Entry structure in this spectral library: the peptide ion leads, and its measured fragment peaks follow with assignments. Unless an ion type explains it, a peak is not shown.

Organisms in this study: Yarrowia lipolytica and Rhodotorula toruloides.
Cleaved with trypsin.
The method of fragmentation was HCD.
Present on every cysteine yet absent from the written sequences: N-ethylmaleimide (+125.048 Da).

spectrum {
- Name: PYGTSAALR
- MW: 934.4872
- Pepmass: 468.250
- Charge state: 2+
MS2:
moz:136.075; relInt:6; annotation:Y immonium,
moz:175.118; relInt:6; annotation:y1,
moz:233.128; relInt:59; annotation:a2,
moz:261.123; relInt:16; annotation:b2,
moz:271.176; relInt:2; annotation:y2-17,
moz:318.145; relInt:5; annotation:b3,
moz:359.241; relInt:2; annotation:y3,
moz:410.719; relInt:2; annotation:y8-18(2+),
moz:419.192; relInt:3; annotation:b4,
moz:430.278; relInt:3; annotation:y4,
moz:459.247; relInt:10; annotation:parent-18(2+),
moz:517.310; relInt:12; annotation:y5,
moz:618.356; relInt:8; annotation:y6,
moz:657.368; relInt:5; annotation:y7-18,
moz:675.378; relInt:100; annotation:y7,
moz:820.429; relInt:3; annotation:y8-18,
moz:821.420; relInt:1; annotation:y8-17,
moz:838.440; relInt:67; annotation:y8
}
P(correct): 0.99

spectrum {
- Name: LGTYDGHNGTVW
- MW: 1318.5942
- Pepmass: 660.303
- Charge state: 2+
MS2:
moz:110.070; relInt:15; annotation:H immonium,
moz:136.074; relInt:24; annotation:Y immonium,
moz:159.077; relInt:7; annotation:internal GT,
moz:159.091; relInt:31; annotation:W immonium,
moz:171.111; relInt:23; annotation:b2,
moz:201.121; relInt:14; annotation:internal TV,
moz:205.096; relInt:100; annotation:y1,
moz:272.161; relInt:17; annotation:b3,
moz:304.166; relInt:24; annotation:y2,
moz:499.716; relInt:36; annotation:b10-18(2+),
moz:549.256; relInt:11; annotation:b11-18(2+),
moz:770.346; relInt:16; annotation:y7,
moz:885.371; relInt:27; annotation:y8,
moz:998.429; relInt:49; annotation:b10-18,
moz:1016.438; relInt:47; annotation:b10,
moz:1048.437; relInt:22; annotation:y9,
moz:1087.508; relInt:15; annotation:a11,
moz:1097.501; relInt:43; annotation:b11-18,
moz:1115.511; relInt:54; annotation:b11,
moz:1206.501; relInt:30; annotation:y11
}
P(correct): 0.99

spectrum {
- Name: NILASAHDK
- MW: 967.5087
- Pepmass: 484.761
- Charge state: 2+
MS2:
moz:110.070; relInt:4; annotation:H immonium,
moz:147.111; relInt:1; annotation:y1,
moz:157.132; relInt:1; annotation:internal LA-28,
moz:185.127; relInt:2; annotation:internal LA,
moz:200.138; relInt:92; annotation:a2,
moz:228.133; relInt:29; annotation:b2,
moz:253.093; relInt:2; annotation:internal HD,
moz:262.139; relInt:2; annotation:y2,
moz:341.217; relInt:9; annotation:b3,
moz:367.172; relInt:3; annotation:internal ASAH,
moz:371.199; relInt:3; annotation:y7(2+),
moz:399.196; relInt:7; annotation:y3,
moz:411.162; relInt:2; annotation:internal SAHD,
moz:412.253; relInt:2; annotation:b4,
moz:427.738; relInt:3; annotation:y8(2+),
moz:470.234; relInt:4; annotation:y4,
moz:475.750; relInt:1; annotation:parent-18(2+),
moz:476.247; relInt:4; annotation:parent-17(2+),
moz:557.267; relInt:15; annotation:y5,
moz:610.293; relInt:3; annotation:y6-18,
moz:628.303; relInt:48; annotation:y6,
moz:723.376; relInt:5; annotation:y7-18,
moz:741.387; relInt:100; annotation:y7
}
P(correct): 0.99

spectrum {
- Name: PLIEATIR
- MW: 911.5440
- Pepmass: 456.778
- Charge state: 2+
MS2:
moz:175.119; relInt:5; annotation:y1,
moz:183.149; relInt:59; annotation:a2,
moz:199.180; relInt:2; annotation:internal LI-28,
moz:211.144; relInt:43; annotation:b2,
moz:227.176; relInt:1; annotation:internal LI,
moz:243.133; relInt:1; annotation:internal IE,
moz:271.176; relInt:1; annotation:y2-17,
moz:288.203; relInt:1; annotation:y2,
moz:324.228; relInt:5; annotation:b3,
moz:389.251; relInt:3; annotation:y3,
moz:447.774; relInt:1; annotation:parent-18(2+),
moz:453.270; relInt:3; annotation:b4,
moz:460.287; relInt:18; annotation:y4,
moz:571.319; relInt:2; annotation:y5-18,
moz:589.330; relInt:43; annotation:y5,
moz:684.400; relInt:1; annotation:y6-18,
moz:685.388; relInt:1; annotation:y6-17,
moz:702.413; relInt:100; annotation:y6,
moz:815.496; relInt:43; annotation:y7
}
P(correct): 0.99

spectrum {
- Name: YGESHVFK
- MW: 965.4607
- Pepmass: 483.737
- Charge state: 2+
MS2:
moz:110.070; relInt:8; annotation:H immonium,
moz:120.080; relInt:4; annotation:F immonium,
moz:129.101; relInt:10; annotation:y1-18,
moz:130.085; relInt:9; annotation:y1-17,
moz:136.074; relInt:100; annotation:Y immonium,
moz:147.112; relInt:15; annotation:y1,
moz:193.096; relInt:9; annotation:a2,
moz:221.091; relInt:25; annotation:b2,
moz:225.097; relInt:2; annotation:internal SH,
moz:237.134; relInt:3; annotation:internal HV,
moz:276.170; relInt:2; annotation:y2-18,
moz:294.180; relInt:18; annotation:y2,
moz:324.167; relInt:3; annotation:internal SHV,
moz:350.133; relInt:4; annotation:b3,
moz:364.690; relInt:4; annotation:y6-18(2+),
moz:373.698; relInt:3; annotation:y6(2+),
moz:393.249; relInt:6; annotation:y3,
moz:402.204; relInt:11; annotation:y7(2+),
moz:453.210; relInt:3; annotation:internal ESHV,
moz:471.235; relInt:3; annotation:internal SHVF,
moz:474.733; relInt:10; annotation:parent-18(2+),
moz:475.223; relInt:19; annotation:parent-17(2+),
moz:530.306; relInt:5; annotation:y4,
moz:574.223; relInt:9; annotation:b5,
moz:617.339; relInt:24; annotation:y5,
moz:645.300; relInt:7; annotation:a6,
moz:673.294; relInt:14; annotation:b6,
moz:728.377; relInt:3; annotation:y6-18,
moz:746.380; relInt:26; annotation:y6,
moz:785.394; relInt:6; annotation:y7-18,
moz:803.402; relInt:83; annotation:y7,
moz:820.360; relInt:12; annotation:b7
}
P(correct): 0.99

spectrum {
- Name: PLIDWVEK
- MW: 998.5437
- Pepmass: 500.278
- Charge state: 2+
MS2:
moz:129.101; relInt:3; annotation:y1-18,
moz:130.085; relInt:4; annotation:y1-17,
moz:147.112; relInt:8; annotation:y1,
moz:159.090; relInt:2; annotation:W immonium,
moz:183.148; relInt:61; annotation:a2,
moz:211.143; relInt:42; annotation:b2,
moz:258.144; relInt:5; annotation:y2-18,
moz:276.154; relInt:10; annotation:y2,
moz:302.112; relInt:2; annotation:internal DW,
moz:324.227; relInt:5; annotation:b3,
moz:342.199; relInt:1; annotation:internal LID,
moz:375.222; relInt:4; annotation:y3,
moz:401.182; relInt:3; annotation:internal DWV,
moz:415.196; relInt:6; annotation:internal IDW,
moz:439.254; relInt:8; annotation:b4,
moz:491.272; relInt:1; annotation:parent-18(2+),
moz:514.266; relInt:4; annotation:internal IDWV,
moz:528.277; relInt:1; annotation:internal LIDW,
moz:530.222; relInt:2; annotation:internal DWVE,
moz:561.302; relInt:15; annotation:y4,
moz:597.336; relInt:2; annotation:a5,
moz:625.333; relInt:5; annotation:b5,
moz:676.329; relInt:26; annotation:y5,
moz:696.402; relInt:1; annotation:a6,
moz:724.402; relInt:3; annotation:b6,
moz:789.412; relInt:100; annotation:y6,
moz:853.444; relInt:3; annotation:b7,
moz:902.496; relInt:52; annotation:y7
}
P(correct): 0.99